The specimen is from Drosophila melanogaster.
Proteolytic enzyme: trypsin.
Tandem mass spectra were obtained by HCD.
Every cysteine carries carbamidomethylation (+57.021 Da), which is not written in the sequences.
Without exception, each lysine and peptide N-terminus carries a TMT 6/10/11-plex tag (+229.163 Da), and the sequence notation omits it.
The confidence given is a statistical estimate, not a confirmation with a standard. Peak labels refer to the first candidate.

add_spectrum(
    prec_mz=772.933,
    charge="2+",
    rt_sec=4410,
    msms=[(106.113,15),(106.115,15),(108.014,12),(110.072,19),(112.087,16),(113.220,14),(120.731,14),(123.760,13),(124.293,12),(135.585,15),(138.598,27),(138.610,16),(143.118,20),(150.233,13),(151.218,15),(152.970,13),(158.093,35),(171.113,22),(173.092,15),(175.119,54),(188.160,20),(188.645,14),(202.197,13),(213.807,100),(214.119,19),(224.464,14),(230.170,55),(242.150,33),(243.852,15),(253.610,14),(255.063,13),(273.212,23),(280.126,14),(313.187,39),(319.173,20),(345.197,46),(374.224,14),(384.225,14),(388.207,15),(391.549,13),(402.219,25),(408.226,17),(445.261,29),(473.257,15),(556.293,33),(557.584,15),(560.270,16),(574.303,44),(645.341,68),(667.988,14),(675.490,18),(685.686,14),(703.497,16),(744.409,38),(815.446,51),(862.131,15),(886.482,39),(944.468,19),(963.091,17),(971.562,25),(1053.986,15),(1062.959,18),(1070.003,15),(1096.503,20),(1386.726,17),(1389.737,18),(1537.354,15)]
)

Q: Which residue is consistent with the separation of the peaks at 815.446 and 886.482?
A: A gap of 71.036 fits alanine (A), residue mass 71.037.

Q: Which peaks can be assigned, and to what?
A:
- 175.119: y1+ +R
- 319.173: y3+ +GS
- 971.562: y11+
- 345.197: b1+ +D
- 402.219: b2+ +G
- 473.257: b3+ +A
- 574.303: b4+ +T
- 645.341: b5+ +A
- 744.409: b6+ +V
- 815.446: b7+ +A
- 886.482: b8+ +A
- 158.093: y1-NH3+
- 556.293: b4-H2O+
- 374.224: a2+
- 445.261: a3+
- 214.119: internal-AAA
- 242.150: internal-AVA
- 313.187: internal-AVAA
- 112.087: imm(R-NH3)
- 230.170: whole tag

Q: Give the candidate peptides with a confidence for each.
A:
  DGATAVAAAVVAGSR | almost certain, 99%

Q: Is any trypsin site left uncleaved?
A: Missed cleavages: none.

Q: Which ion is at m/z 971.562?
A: The peak at m/z 971.562 is y11+: the last 11 residues (AVAAAVVAGSR), charge 1+.

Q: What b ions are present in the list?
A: b1, b2, b3, b4, b5, b6, b7 and b8.

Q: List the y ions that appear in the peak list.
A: y1, y3 and y11.